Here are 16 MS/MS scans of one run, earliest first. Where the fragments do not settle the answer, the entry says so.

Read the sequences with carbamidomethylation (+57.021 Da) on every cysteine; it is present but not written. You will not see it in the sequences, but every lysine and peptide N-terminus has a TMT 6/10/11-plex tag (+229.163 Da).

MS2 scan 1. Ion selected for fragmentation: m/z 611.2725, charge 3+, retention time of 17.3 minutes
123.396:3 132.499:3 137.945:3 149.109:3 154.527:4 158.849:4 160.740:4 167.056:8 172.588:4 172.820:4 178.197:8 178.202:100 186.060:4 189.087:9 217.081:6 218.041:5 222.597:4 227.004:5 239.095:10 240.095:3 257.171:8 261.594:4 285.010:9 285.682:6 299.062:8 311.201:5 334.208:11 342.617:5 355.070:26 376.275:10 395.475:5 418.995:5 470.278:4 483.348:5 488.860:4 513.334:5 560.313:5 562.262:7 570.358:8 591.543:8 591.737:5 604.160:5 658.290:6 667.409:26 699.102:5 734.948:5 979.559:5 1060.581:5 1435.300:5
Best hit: unidentified

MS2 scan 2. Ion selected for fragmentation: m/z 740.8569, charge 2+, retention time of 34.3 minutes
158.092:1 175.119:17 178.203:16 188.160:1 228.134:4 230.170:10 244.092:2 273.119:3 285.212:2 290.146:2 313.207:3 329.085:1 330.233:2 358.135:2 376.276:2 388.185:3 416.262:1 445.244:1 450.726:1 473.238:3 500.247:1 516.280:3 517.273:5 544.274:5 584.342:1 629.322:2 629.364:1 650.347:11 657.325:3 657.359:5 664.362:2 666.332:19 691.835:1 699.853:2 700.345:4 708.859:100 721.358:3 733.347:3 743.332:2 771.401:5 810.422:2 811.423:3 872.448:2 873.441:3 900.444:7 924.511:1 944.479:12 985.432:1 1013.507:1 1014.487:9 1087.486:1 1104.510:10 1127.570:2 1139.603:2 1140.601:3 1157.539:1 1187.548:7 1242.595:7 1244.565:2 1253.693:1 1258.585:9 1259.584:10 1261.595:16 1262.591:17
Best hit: M[+15.9949]CALNENIDR (0.95)
Marked peaks: y1-NH3 at 158.092, y1 at 175.119, intact tag at 230.170, y2-NH3 at 273.119, y2 at 290.146, b2-CH4SO at 473.238, y4-NH3 at 500.247, y4 at 517.273, b3-CH4SO at 544.274, b4-CH4SO at 657.359, p-CH4SO^2+ at 708.859, b4 at 721.358, y6-NH3 at 743.332, b5-CH4SO at 771.401, y7 at 873.441, b6-CH4SO at 900.444, y8 at 944.479, b7-CH4SO at 1014.487, y9-NH3 at 1087.486, y9 at 1104.510, b8-CH4SO at 1127.570, b9-CH4SO at 1242.595

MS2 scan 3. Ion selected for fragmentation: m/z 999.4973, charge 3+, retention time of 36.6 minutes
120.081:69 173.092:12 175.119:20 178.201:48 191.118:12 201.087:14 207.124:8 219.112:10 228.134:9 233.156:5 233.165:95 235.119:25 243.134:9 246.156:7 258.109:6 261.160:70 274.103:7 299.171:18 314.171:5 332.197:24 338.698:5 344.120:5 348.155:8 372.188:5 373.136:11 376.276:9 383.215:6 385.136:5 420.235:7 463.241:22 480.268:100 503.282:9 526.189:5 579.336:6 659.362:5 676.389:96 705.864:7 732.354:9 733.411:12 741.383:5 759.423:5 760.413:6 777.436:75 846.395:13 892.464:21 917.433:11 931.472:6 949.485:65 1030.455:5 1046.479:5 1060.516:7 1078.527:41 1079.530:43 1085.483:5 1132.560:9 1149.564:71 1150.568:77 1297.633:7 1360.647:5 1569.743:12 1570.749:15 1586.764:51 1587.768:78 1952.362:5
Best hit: unidentified

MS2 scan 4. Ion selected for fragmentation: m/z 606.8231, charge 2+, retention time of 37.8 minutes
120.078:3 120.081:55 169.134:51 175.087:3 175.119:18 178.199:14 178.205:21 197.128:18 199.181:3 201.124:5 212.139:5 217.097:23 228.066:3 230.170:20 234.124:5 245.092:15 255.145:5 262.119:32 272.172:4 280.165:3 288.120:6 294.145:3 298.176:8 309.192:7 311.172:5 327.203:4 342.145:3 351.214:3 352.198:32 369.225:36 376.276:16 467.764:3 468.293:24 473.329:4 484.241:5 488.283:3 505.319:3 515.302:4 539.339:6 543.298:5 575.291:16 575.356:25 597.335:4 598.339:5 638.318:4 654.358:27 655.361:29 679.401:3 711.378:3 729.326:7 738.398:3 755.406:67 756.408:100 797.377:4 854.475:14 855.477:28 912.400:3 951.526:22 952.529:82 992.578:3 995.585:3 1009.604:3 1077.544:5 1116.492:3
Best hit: unidentified

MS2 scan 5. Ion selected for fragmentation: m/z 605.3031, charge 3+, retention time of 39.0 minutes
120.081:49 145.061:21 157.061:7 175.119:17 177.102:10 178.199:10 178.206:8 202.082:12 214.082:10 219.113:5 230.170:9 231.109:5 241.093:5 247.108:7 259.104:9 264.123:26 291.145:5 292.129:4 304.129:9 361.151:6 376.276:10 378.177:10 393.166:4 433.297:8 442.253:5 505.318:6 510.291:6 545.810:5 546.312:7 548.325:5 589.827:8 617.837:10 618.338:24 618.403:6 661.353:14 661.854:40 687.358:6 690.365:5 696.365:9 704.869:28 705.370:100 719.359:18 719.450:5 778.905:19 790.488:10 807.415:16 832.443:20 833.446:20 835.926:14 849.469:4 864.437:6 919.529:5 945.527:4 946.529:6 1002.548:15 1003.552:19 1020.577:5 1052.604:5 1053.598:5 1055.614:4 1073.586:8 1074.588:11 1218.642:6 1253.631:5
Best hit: unassigned

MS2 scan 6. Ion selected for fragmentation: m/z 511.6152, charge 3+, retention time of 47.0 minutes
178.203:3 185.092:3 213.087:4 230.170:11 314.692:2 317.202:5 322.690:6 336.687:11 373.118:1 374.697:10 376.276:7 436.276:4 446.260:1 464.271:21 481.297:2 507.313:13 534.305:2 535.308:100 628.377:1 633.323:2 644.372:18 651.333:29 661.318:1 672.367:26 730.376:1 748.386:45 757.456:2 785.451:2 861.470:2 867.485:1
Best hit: not identified

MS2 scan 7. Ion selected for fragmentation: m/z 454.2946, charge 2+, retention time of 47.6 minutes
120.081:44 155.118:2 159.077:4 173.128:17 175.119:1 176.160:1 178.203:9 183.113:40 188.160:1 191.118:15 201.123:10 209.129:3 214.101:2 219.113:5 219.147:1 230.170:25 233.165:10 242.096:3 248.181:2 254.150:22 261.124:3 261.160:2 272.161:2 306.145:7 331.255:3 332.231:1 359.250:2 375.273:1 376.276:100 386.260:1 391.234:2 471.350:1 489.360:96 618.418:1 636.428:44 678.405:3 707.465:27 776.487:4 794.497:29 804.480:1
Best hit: not identified

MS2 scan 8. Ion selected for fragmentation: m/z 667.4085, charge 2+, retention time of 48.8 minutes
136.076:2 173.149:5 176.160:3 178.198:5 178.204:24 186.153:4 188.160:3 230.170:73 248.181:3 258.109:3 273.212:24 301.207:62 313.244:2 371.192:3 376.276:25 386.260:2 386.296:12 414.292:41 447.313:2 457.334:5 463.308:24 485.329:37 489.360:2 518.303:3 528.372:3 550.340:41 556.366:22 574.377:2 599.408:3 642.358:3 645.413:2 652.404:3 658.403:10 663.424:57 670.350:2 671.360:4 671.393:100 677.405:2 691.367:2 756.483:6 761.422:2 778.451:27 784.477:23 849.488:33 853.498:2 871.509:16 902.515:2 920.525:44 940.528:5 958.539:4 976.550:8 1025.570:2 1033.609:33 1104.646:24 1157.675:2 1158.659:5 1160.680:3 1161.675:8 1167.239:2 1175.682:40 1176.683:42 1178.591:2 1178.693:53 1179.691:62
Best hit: ALEQVTSK (0.50)
Marked peaks: intact tag at 230.170, internal EQ at 258.109, a1 at 273.212, b1 at 301.207, internal LEQ at 371.192, y1 at 376.276, a2 at 386.296, b2 at 414.292, y2 at 463.308, y4-H2O at 645.413, p-H2O^2+ at 658.403, y4 at 663.424, b4 at 671.393, b6-H2O at 853.498, b6 at 871.509, y6-H2O at 902.515, y6 at 920.525, b7-H2O at 940.528, b7 at 958.539, y7 at 1033.609

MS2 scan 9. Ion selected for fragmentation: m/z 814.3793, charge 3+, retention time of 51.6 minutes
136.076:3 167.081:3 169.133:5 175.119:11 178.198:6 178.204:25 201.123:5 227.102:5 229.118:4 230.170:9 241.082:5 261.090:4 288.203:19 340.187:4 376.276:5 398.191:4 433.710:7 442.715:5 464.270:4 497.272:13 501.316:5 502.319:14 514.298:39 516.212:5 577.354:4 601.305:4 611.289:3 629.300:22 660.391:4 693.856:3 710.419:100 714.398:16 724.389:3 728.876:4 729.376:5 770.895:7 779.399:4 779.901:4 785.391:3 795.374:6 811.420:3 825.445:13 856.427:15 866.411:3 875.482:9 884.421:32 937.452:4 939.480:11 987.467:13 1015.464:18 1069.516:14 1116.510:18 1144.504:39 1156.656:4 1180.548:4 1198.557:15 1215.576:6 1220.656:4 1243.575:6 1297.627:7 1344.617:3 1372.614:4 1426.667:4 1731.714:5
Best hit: unidentified

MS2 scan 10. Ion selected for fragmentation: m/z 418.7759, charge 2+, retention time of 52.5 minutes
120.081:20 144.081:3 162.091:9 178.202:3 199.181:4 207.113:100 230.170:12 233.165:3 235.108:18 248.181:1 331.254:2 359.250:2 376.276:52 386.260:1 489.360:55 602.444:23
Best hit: unassigned

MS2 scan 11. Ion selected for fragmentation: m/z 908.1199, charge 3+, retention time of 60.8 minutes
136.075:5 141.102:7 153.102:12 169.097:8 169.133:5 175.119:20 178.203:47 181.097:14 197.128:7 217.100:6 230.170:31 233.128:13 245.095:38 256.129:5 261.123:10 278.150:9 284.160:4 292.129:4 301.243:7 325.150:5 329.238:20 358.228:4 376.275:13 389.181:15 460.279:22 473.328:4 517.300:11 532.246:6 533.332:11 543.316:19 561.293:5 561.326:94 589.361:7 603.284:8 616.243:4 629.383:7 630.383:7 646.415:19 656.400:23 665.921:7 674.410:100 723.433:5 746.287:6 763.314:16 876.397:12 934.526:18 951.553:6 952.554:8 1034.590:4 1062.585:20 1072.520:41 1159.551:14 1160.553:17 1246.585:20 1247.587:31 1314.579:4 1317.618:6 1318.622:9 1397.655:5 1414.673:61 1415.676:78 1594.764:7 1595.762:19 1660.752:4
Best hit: unknown
Part of the spectrum fits: VMTIPYQPM[+15.9949]PASSPVICAGGQDR/3 at m/z 907.45, with y1 at 175.119, b2 at 460.279, y5 at 532.246, b3 at 561.326, y6 at 603.284, b4 at 674.410, y7 at 763.314, y8 at 876.397, b6 at 934.526, b7 at 1062.585, y10 at 1072.520, y11 at 1159.551, y12 at 1246.585, y13 at 1317.618, y14 at 1414.673

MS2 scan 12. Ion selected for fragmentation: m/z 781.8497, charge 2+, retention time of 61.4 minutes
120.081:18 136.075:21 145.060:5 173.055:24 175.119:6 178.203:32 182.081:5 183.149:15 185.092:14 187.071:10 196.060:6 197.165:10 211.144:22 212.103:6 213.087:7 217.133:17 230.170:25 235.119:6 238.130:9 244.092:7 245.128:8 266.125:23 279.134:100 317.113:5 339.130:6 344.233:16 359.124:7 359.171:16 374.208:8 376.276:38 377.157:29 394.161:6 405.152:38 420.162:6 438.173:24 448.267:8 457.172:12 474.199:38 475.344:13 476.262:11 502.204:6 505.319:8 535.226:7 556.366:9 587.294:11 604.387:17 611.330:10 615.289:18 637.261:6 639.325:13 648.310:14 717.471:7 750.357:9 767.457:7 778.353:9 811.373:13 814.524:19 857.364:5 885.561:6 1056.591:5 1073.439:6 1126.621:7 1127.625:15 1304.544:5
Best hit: no confident match

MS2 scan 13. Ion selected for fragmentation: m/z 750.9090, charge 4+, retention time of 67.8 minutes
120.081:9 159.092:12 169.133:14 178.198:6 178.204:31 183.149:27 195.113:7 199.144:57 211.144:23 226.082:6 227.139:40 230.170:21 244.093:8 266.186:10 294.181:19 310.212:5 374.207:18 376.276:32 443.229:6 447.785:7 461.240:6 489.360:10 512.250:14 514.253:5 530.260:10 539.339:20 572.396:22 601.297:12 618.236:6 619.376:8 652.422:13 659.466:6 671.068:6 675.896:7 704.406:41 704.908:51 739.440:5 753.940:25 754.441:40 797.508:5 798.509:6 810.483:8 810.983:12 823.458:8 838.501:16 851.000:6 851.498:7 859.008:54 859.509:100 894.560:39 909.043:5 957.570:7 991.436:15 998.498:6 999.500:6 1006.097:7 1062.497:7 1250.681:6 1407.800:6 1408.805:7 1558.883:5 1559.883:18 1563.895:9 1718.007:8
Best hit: no reliable match

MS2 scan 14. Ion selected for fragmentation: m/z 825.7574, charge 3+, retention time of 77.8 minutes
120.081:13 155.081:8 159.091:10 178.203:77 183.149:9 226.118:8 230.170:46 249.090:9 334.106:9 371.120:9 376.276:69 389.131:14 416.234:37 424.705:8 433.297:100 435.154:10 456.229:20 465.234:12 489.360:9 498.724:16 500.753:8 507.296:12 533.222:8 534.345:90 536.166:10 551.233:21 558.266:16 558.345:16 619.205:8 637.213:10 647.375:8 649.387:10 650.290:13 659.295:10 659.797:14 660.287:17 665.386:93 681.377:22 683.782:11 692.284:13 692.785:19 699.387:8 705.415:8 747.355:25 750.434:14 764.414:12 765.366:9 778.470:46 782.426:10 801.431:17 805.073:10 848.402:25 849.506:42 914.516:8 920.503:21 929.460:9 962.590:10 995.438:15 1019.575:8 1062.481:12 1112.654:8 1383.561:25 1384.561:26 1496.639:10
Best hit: none found

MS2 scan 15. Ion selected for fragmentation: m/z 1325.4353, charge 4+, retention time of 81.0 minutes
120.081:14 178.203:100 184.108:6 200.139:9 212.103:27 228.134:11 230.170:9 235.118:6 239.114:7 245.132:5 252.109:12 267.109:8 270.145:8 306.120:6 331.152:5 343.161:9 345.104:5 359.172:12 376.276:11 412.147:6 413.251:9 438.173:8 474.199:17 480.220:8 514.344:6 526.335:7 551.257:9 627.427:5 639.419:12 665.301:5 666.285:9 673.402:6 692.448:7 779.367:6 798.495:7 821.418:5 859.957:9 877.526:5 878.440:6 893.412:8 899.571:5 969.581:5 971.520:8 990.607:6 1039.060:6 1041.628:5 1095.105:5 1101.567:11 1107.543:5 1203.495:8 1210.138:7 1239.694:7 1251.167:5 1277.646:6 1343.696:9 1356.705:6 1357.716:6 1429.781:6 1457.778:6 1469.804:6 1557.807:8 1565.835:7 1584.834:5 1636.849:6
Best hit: none found

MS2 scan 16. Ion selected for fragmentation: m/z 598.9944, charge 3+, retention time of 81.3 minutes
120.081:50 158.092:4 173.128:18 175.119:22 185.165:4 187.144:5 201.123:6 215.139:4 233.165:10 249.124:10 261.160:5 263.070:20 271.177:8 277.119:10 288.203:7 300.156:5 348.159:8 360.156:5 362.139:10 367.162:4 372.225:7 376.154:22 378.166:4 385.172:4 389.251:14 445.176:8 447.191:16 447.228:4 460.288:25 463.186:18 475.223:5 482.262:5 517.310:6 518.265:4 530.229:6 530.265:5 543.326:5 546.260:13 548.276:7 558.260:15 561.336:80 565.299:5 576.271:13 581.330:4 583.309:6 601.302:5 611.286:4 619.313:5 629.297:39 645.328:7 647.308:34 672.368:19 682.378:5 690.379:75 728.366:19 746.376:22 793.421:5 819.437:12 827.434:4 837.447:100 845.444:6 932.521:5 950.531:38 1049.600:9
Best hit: no confident match

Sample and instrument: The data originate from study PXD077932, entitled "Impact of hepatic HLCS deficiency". The sample originates from Mus musculus. Sample conditions: run type: fraction series; material: liver; genotype: Hlcs floxed; time: 24 h fasted; tmt mix: eGFP-injected control and iCre-injected Hlcs liver knockout; fraction: 7. Protease: trypsin. Instrument: Orbitrap Fusion Lumos; fragmentation: HCD.